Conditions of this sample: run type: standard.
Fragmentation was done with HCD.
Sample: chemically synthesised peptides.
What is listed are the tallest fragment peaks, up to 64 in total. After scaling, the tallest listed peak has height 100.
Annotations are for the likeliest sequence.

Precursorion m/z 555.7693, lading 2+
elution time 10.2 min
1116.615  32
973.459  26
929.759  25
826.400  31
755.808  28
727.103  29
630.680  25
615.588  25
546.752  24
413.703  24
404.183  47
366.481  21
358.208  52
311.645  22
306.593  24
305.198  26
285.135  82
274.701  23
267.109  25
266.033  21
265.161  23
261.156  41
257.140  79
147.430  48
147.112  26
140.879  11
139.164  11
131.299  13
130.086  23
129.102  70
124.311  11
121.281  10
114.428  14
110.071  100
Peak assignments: {"y(1)": 147.112, "y(2)": 261.156, "y(3)": 358.208, "y(7)": 826.400, "y(7)++": 413.703, "y(8)": 973.459, "b(2)": 285.135, "y(1)-H2O": 129.102, "y(1)-NH3": 130.086, "b(3)-H2O": 404.183, "a(2)": 257.140, "prec-H2O++": 546.752, "internal HE": 267.109, "immonium H": 110.071}
Hits:
#1 HFHETTPNK - near certain
Modifications: none
Intensity explained: 59%
Order not shown by the fragments: H3-T6